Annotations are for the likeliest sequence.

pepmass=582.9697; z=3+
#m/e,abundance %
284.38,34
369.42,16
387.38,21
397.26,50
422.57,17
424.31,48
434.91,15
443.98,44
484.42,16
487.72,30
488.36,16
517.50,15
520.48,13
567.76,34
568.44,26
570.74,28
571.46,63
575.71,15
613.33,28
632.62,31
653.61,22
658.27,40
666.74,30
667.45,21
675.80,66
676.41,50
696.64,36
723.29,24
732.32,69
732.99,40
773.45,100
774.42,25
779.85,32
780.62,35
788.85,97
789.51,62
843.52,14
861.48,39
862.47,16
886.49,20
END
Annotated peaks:
- y6, 773.45
- y13^2, 788.85
- y12^2, 732.32
- y11^2, 675.80
- y4, 571.46
- b4, 397.26
- y3, 424.31
- y7^2, 443.98
- y5, 658.27
- b8, 861.48
- y9^2, 567.76
- b3, 284.38
- y10^2, 632.62
- b9^2, 487.72
- b6, 613.33
- y6 isotope, 774.42
- b12-H2O^2, 653.61
- y6^2, 387.38
- y7, 886.49
- b8-H2O^2, 422.57
- b8 isotope, 862.47
- b5, 484.42
- a4, 369.42
- y7-H2O^2, 434.91
- y8^2, 517.50
- b8-H2O, 843.52
Best candidate: GLLLSETFIDSFYNK (0.99)
PTMs: none
Calculated monoisotopic mass: 1745.8876 Da
Bonds covered: 11 of 14
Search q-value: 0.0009
Precursor neutral mass: 1745.887 Da
Residues the ladder does not order: G1-L2, Y13-K15

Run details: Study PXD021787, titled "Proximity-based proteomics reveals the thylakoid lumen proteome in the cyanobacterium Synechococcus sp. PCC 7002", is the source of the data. The study covers Synechococcus sp. and Picosynechococcus sp. PCC 7002. Sample conditions: strain: PCC 7002; material: cells; medium: A+ medium, 37 °C, continuous light; treatment: biotin-phenol 2.5 mM 30 min then H2O2 10 mM 1 min (APEX2 labelling); extract: streptavidin enrichment of biotinylated proteins, on-bead trypsin digest. Proteins were digested with trypsin. The data come from Q Exactive HF-X. The fragment scans are low resolution (about ±0.5 m/z).